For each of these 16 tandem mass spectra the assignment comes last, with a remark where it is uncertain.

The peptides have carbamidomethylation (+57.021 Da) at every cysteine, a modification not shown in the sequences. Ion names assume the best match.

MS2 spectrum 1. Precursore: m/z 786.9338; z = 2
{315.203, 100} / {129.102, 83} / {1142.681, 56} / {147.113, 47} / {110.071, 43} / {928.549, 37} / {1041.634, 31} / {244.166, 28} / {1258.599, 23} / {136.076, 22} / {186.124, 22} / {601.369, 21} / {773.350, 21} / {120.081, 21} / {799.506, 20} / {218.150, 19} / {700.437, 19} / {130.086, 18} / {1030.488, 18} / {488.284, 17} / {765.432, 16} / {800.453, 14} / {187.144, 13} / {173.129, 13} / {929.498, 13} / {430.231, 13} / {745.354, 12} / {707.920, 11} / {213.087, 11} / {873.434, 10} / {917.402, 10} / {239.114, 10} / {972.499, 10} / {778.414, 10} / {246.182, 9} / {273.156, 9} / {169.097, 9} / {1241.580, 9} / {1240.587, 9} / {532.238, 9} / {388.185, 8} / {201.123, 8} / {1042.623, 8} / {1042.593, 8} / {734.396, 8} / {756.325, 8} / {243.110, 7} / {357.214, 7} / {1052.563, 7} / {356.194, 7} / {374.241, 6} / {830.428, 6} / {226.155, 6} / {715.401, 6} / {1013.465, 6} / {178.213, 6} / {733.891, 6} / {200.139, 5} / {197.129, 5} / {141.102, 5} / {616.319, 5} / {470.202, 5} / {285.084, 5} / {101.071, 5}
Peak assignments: 147.113 -> y(1), 246.182 -> y(2), 374.241 -> y(3), 488.284 -> y(4), 601.369 -> y(5), 700.437 -> y(6), 799.506 -> y(7), 928.549 -> y(8), 1041.634 -> y(9), 1142.681 -> y(10), 707.920 -> y(13)++, 129.102 -> y(1)-H2O, 130.086 -> y(1)-NH3, 357.214 -> y(3)-NH3, 273.156 -> internal-SGK, 356.194 -> internal-LNQ, 101.071 -> Imm-Q, 1042.623 -> y(9) isotope
Candidate sequences:
1. (ac)-DSGKTLEVVLNQVK selected as M+1 [firm, 99%]
Bonds covered: 11 of 13

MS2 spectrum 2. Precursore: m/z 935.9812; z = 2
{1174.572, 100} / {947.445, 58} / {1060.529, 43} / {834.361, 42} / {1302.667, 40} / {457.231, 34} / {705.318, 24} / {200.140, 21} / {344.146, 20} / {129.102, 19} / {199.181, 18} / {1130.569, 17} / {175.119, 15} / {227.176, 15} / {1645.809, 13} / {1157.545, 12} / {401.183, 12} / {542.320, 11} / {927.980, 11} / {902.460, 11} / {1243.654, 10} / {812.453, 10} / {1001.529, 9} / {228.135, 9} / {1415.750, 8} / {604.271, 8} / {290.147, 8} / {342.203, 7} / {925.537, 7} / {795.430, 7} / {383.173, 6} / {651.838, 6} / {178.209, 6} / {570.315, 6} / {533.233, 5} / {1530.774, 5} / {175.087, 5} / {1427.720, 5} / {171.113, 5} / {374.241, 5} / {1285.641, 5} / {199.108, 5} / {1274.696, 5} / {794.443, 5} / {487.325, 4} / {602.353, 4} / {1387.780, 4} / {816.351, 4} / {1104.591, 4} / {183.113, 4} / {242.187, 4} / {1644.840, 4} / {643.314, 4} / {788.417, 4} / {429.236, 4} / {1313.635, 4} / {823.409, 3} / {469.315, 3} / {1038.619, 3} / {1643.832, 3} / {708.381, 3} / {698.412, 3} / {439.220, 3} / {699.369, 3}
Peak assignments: none
Candidate sequences: no peptide assigned

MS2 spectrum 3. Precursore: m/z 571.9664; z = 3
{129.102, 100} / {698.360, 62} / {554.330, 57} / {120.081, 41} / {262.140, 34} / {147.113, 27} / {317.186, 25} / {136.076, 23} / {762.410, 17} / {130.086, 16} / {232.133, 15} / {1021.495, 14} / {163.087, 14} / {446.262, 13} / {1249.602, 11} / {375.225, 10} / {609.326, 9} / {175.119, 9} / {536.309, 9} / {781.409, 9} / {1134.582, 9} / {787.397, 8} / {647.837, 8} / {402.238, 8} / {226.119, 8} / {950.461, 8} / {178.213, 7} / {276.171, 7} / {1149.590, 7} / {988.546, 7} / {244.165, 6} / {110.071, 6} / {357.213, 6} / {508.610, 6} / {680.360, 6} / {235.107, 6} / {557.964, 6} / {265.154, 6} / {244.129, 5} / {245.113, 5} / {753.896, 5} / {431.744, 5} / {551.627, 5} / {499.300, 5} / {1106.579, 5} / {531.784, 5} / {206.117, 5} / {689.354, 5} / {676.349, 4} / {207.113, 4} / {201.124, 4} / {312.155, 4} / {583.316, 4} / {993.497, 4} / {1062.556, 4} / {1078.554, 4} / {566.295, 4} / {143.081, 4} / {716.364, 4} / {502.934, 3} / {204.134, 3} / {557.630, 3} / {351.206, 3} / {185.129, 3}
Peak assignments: 147.113 -> y(1), 262.140 -> y(2), 375.225 -> y(3), 446.262 -> y(4), 609.326 -> y(5), 680.360 -> y(6), 781.409 -> y(7), 583.316 -> y(10)++, 647.837 -> y(11)++, 698.360 -> y(12)++, 762.410 -> y(13)++, 508.610 -> y(13)+++, 129.102 -> y(1)-H2O, 130.086 -> y(1)-NH3, 244.129 -> y(2)-H2O, 245.113 -> y(2)-NH3, 357.213 -> y(3)-H2O, 689.354 -> y(12)-H2O++, 753.896 -> y(13)-NH3++, 185.129 -> internal-AL, 201.124 -> internal-VT, 207.113 -> internal-AY-CO, 235.107 -> internal-AY, 120.081 -> Imm-F, 136.076 -> Imm-Y
Candidate sequences:
1. (ac)-FKTEREVTAYALDK selected as M+1 [firm, 99%]
Bonds covered: 11 of 13

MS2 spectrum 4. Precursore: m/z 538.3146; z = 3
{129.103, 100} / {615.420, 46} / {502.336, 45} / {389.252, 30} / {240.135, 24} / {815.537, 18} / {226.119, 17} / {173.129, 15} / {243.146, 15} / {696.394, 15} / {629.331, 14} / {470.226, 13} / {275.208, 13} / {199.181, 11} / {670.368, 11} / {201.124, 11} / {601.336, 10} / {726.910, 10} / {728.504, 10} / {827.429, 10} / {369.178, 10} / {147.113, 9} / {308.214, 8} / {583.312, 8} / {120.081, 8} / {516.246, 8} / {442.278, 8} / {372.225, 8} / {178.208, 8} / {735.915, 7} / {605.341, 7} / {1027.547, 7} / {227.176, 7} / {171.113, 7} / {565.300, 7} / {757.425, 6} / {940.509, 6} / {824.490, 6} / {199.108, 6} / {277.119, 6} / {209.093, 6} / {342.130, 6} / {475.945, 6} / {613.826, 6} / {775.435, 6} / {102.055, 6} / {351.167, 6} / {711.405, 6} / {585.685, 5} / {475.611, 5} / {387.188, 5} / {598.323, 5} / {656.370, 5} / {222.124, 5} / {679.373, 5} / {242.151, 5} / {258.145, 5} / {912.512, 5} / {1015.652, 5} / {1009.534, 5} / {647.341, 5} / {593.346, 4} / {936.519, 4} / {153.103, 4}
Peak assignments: 147.113 -> y(1), 389.252 -> y(3), 502.336 -> y(4), 615.420 -> y(5), 308.214 -> y(5)++, 470.226 -> b(4), 583.312 -> b(5), 711.405 -> b(6), 129.103 -> y(1)-H2O, 243.146 -> y(2)-H2O, 372.225 -> y(3)-NH3, 565.300 -> b(5)-H2O, 102.055 -> Imm-E
Candidate sequences:
1. (ac)-AQEVIKAQ(deam)SILKNK [fair, 70%]
2. (ac)-AQEVIKAQSILKNK selected as M+1 [speculative, 15%]
Deamidation and a 13C precursor both add about 1 Da.

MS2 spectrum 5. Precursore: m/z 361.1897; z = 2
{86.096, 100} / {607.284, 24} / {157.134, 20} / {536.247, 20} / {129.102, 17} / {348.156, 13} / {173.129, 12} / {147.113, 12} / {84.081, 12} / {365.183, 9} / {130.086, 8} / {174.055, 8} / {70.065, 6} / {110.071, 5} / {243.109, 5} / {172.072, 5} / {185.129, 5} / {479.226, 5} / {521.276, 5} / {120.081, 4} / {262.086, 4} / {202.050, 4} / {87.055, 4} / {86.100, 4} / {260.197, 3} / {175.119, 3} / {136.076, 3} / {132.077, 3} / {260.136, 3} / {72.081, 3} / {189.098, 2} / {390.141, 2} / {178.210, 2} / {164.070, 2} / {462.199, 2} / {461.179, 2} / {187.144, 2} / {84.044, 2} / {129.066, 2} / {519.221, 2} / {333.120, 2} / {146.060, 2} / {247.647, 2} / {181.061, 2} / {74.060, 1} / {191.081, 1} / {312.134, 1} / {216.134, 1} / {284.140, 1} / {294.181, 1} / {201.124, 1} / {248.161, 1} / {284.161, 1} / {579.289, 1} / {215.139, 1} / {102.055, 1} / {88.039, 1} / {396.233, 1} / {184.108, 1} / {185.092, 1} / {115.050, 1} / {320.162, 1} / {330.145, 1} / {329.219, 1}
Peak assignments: 147.113 -> y(1), 260.197 -> y(2), 172.072 -> b(2), 243.109 -> b(3), 390.141 -> b(4), 461.179 -> b(5), 129.102 -> y(1)-H2O, 130.086 -> y(1)-NH3, 87.055 -> a(1), 84.081 -> Imm-K-NH3, 86.096 -> Imm-L/I
Candidate sequences:
1. NGAM(ox)ALK selected as M+1 [firm, 99%]
Bonds covered: 5 of 6

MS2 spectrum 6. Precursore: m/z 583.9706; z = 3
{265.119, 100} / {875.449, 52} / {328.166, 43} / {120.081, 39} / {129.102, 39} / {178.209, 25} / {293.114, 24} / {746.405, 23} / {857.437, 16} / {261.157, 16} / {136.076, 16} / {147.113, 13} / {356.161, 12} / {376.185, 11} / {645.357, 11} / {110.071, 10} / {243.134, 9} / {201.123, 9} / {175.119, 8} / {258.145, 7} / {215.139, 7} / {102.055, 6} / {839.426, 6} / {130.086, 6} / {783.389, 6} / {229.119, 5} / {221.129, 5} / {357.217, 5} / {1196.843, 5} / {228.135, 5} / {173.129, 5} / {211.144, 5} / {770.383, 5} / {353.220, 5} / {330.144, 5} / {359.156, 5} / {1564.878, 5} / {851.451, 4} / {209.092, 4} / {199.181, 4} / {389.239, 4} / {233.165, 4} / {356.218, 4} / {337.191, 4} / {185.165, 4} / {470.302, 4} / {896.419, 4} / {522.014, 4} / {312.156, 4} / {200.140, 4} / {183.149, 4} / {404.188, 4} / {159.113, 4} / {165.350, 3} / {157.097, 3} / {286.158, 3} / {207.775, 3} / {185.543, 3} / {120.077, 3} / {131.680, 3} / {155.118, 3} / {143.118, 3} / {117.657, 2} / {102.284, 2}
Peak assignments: none
Candidate sequences: no confident match

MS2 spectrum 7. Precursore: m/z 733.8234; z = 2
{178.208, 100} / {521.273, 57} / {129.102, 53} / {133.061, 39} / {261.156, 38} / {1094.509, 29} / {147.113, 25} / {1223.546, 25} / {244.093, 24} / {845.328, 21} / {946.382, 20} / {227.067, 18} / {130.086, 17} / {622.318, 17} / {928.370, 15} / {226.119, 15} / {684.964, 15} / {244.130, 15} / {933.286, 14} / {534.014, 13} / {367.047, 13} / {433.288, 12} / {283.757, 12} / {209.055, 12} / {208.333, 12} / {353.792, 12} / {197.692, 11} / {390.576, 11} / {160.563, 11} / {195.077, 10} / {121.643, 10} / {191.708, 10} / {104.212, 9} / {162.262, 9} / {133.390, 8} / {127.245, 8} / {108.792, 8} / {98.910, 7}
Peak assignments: 147.113 -> y(1), 261.156 -> y(2), 521.273 -> y(4), 622.318 -> y(5), 1094.509 -> y(9), 1223.546 -> y(10), 244.093 -> b(2), 845.328 -> b(7), 946.382 -> b(8), 129.102 -> y(1)-H2O, 130.086 -> y(1)-NH3, 244.130 -> y(2)-NH3, 227.067 -> b(2)-NH3, 928.370 -> b(8)-H2O
Candidate sequences:
1. N(deam)QENDKDTPYNK [good, 85%]
2. NQ(deam)ENDKDTPYNK [speculative, 10%]
The doubt is over which residue is modified.
Mass error: +0.1 ppm
Bonds covered: 6 of 11

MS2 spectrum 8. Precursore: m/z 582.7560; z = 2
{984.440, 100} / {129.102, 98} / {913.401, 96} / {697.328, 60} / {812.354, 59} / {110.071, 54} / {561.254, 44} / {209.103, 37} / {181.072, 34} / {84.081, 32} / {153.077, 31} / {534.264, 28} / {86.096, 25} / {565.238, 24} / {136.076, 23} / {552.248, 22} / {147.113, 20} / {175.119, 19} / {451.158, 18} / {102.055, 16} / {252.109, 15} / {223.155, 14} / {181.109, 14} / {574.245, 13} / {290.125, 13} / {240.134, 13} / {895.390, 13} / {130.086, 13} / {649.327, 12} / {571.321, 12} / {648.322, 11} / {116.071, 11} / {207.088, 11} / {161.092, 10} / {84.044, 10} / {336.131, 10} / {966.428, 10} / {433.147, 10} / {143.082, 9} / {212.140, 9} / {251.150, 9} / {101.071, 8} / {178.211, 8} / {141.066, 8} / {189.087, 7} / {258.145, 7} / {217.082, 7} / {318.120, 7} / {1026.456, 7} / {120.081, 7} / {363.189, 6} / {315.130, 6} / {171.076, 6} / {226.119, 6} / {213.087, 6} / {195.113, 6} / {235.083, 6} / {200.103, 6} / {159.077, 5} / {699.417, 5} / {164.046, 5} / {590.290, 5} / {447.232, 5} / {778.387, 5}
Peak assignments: 175.119 -> y(1), 447.232 -> y(4), 534.264 -> y(5), 697.328 -> y(6), 812.354 -> y(7), 913.401 -> y(8), 984.440 -> y(9), 895.390 -> y(8)-H2O, 966.428 -> y(9)-H2O, 110.071 -> Imm-H, 136.076 -> Imm-Y
Candidate sequences:
1. (ac)-HATDYSNASR selected as M+1 [firm, 99%]
Bonds covered: 7 of 9

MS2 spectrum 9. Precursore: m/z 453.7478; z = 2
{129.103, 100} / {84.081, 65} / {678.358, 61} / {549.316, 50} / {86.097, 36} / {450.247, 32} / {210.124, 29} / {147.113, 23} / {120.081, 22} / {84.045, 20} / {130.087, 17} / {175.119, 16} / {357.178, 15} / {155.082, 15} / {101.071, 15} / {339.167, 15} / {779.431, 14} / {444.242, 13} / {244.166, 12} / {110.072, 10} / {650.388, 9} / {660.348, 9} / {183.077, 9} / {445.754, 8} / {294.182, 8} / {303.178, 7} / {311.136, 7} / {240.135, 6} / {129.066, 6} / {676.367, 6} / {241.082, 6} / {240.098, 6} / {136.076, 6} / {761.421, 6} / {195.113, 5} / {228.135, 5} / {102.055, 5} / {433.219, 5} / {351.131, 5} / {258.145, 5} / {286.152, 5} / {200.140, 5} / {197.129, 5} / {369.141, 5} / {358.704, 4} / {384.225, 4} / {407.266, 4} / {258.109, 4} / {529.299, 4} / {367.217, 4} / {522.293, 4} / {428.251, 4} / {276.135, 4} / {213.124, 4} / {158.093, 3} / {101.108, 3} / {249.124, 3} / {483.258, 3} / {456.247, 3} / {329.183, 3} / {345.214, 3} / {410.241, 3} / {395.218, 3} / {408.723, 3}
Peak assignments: 175.119 -> y(1), 450.247 -> y(3), 549.316 -> y(4), 258.109 -> b(2), 357.178 -> b(3), 456.247 -> b(4), 158.093 -> y(1)-NH3, 240.098 -> b(2)-H2O, 241.082 -> b(2)-NH3, 339.167 -> b(3)-H2O, 101.071 -> a(1), 329.183 -> a(3), 428.251 -> a(4), 444.242 -> parent-H2O++, 84.045 -> Imm-E-H2O, 84.081 -> Imm-K-NH3, 101.108 -> Imm-K, 102.055 -> Imm-E
Candidate sequences:
1. QEVVKM(ox)R selected as M+1 [firm, 99%]
Bonds covered: 4 of 6

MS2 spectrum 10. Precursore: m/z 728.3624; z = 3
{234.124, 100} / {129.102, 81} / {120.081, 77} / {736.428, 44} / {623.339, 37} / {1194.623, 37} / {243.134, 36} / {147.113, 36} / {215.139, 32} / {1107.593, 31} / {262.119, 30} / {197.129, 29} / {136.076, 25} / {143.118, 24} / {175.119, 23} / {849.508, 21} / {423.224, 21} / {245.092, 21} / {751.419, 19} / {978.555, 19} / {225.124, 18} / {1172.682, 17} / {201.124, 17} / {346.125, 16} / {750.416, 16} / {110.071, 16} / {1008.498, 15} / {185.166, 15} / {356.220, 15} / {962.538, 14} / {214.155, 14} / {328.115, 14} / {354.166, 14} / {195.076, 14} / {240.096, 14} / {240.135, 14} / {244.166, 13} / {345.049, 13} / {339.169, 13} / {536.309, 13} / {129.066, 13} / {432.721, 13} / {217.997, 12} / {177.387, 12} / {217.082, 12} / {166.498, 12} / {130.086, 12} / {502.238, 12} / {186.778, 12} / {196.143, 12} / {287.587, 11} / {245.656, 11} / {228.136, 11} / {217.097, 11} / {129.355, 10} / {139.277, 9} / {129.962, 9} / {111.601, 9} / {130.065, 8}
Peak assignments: 147.113 -> y(1), 423.224 -> y(3), 536.309 -> y(4), 623.339 -> y(5), 736.428 -> y(6), 849.508 -> y(7), 978.555 -> y(8), 1107.593 -> y(9), 1194.623 -> y(10), 129.102 -> y(1)-H2O, 130.086 -> y(1)-NH3, 328.115 -> internal-SEE-H2O, 346.125 -> internal-SEE, 356.220 -> internal-EII, 120.081 -> Imm-F
Candidate sequences:
1. (ac)-E(pyro)N(deam)FALKNFSEEIISLFEK [fair, 70%]
2. (ac)-E(pyro)NFALKN(deam)FSEEIISLFEK [speculative, 15%]
The doubt is over which residue is modified.

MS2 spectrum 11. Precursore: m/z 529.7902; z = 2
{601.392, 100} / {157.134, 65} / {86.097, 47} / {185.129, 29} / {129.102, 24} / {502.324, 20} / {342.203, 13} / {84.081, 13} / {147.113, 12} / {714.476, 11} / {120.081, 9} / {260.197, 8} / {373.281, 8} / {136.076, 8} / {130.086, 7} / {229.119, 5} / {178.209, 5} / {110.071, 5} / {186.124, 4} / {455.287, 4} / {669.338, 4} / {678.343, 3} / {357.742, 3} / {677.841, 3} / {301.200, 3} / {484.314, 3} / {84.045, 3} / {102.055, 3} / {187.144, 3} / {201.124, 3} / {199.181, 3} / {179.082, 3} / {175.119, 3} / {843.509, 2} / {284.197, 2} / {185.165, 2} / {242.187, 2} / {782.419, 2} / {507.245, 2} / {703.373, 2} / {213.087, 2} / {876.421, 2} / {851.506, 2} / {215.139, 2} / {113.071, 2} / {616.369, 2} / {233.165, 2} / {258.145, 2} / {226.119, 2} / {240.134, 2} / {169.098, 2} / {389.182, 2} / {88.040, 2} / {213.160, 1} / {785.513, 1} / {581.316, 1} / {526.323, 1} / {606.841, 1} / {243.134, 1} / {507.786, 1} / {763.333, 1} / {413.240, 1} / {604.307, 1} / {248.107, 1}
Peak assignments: none
Candidate sequences: no peptide assigned

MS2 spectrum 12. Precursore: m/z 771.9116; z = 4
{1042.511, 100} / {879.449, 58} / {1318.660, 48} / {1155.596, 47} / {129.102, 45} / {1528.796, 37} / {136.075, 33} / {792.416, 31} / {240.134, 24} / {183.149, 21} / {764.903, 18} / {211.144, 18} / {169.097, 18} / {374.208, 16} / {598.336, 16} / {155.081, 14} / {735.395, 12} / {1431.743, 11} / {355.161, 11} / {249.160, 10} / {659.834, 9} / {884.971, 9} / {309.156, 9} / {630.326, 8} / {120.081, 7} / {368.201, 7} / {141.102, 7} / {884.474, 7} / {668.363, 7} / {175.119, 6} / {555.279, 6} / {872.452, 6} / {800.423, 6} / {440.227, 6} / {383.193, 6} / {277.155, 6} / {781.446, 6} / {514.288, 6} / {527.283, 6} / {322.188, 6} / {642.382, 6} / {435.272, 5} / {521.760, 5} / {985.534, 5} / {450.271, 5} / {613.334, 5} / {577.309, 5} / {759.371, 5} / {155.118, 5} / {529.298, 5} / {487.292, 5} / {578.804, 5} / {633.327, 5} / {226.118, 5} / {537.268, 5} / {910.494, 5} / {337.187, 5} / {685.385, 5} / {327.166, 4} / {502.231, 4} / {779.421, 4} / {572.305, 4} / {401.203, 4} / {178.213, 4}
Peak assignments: none
Candidate sequences: unidentified

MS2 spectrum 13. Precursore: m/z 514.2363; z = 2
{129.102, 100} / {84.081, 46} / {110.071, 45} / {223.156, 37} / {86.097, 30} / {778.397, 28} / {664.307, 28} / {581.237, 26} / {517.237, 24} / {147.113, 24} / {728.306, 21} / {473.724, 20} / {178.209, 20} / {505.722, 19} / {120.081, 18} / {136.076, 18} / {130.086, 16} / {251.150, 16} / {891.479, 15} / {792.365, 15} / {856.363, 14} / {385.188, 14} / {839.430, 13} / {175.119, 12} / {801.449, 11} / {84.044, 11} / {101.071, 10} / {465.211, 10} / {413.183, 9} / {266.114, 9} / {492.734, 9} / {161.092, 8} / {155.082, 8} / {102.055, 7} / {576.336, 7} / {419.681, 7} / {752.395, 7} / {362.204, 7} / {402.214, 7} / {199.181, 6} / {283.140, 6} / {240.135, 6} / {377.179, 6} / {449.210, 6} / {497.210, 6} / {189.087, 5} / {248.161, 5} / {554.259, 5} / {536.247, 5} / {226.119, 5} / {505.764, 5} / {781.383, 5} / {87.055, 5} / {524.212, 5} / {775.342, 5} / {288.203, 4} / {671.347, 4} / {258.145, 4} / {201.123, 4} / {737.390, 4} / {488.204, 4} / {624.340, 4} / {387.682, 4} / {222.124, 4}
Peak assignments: none
Candidate sequences: not identified

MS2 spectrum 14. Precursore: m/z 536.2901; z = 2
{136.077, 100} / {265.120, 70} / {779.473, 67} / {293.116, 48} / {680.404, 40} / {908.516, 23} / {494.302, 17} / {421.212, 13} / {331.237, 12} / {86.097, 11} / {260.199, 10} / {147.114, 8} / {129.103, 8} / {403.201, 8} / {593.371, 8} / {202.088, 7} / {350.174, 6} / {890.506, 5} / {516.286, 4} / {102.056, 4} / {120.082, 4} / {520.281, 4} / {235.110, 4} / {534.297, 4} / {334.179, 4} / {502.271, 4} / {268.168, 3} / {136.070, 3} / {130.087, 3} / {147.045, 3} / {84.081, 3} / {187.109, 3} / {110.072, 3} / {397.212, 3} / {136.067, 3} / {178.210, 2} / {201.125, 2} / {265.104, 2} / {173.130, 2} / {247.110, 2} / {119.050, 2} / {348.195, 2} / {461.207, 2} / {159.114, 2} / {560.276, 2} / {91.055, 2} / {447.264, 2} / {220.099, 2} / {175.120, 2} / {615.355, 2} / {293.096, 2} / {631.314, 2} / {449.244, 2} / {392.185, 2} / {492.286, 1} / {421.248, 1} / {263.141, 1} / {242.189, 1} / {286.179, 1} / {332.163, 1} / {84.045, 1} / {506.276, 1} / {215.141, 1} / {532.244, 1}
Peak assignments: 147.114 -> y(1), 779.473 -> y(6), 293.116 -> b(2), 421.212 -> b(3), 534.297 -> b(4), 129.103 -> y(1)-H2O, 130.087 -> y(1)-NH3, 520.281 -> y(4)-H2O, 403.201 -> b(3)-H2O, 516.286 -> b(4)-H2O, 397.212 -> b(6)-NH3++, 265.120 -> a(2), 242.189 -> internal-KL, 392.185 -> internal-YLN(deam), 492.286 -> internal-SKLY, 84.081 -> Imm-K-NH3, 86.097 -> Imm-L/I, 136.077 -> Imm-Y
Candidate sequences:
1. (ac)-YSKLYLN(deam)K [good, 95%]
Mass error: +0.8 ppm
Bonds covered: 4 of 7

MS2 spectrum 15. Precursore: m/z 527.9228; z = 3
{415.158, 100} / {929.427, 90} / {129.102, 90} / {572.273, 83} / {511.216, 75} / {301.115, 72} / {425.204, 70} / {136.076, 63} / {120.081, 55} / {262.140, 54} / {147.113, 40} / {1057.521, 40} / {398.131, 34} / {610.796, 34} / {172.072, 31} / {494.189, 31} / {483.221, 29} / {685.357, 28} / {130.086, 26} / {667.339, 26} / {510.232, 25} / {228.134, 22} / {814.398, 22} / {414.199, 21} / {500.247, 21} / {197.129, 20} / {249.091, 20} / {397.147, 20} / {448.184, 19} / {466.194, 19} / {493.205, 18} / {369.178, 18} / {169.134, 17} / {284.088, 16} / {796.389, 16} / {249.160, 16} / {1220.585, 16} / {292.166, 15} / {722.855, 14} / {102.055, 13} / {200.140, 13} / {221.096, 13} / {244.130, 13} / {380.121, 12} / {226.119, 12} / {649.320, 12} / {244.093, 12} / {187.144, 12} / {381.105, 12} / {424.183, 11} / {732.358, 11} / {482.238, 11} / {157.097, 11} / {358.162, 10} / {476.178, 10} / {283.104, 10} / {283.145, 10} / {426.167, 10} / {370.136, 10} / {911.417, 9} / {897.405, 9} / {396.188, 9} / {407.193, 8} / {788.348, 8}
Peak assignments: 147.113 -> y(1), 262.140 -> y(2), 425.204 -> y(3), 572.273 -> y(4), 685.357 -> y(5), 814.398 -> y(6), 929.427 -> y(7), 1057.521 -> y(8), 1220.585 -> y(9), 610.796 -> y(9)++, 667.339 -> y(10)++, 249.091 -> b(2), 897.405 -> b(7), 129.102 -> y(1)-H2O, 130.086 -> y(1)-NH3, 244.130 -> y(2)-H2O, 407.193 -> y(3)-H2O, 796.389 -> y(6)-H2O, 911.417 -> y(7)-H2O, 221.096 -> a(2), 292.166 -> internal-YK, 358.162 -> internal-DEL, 426.167 -> internal-FYD, 102.055 -> Imm-E, 120.081 -> Imm-F, 136.076 -> Imm-Y
Candidate sequences:
1. M(ox)TLYKDELFYDK [firm, 99%]
Mass error: +2.1 ppm
Bonds covered: 10 of 11

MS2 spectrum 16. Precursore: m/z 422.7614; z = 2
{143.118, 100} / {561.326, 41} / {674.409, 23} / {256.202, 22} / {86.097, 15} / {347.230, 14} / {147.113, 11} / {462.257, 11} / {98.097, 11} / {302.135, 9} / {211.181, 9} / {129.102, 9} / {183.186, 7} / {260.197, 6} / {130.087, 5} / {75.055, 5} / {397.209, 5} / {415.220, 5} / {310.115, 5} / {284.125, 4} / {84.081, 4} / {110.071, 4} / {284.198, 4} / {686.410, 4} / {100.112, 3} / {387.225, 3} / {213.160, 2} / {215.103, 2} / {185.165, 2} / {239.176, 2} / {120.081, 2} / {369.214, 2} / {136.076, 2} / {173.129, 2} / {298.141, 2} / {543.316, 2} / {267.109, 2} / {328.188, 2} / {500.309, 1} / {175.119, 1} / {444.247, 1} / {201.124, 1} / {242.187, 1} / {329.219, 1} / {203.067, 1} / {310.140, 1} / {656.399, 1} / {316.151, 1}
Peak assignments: 260.197 -> y(2), 347.230 -> y(3), 462.257 -> y(4), 561.326 -> y(5), 674.409 -> y(6), 284.198 -> b(2), 242.187 -> y(2)-H2O, 329.219 -> y(3)-H2O, 444.247 -> y(4)-H2O, 543.316 -> y(5)-H2O, 656.399 -> y(6)-H2O, 143.118 -> a(1), 256.202 -> a(2), 185.165 -> internal-IV-CO, 203.067 -> internal-N(deam)S, 213.160 -> internal-IV, 215.103 -> internal-VN(deam), 284.125 -> internal-VN(deam)S-H2O, 302.135 -> internal-VN(deam)S, 328.188 -> internal-IVN(deam), 415.220 -> internal-IVN(deam)S, 84.081 -> Imm-K-NH3, 86.097 -> Imm-L/I
Candidate sequences:
1. (ac)-KIVN(deam)SKI [firm, 99%]
Mass error: +2.0 ppm
Bonds covered: 5 of 6

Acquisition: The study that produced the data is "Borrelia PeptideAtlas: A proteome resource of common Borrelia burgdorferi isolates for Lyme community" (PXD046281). Origin (species): Borreliella burgdorferi. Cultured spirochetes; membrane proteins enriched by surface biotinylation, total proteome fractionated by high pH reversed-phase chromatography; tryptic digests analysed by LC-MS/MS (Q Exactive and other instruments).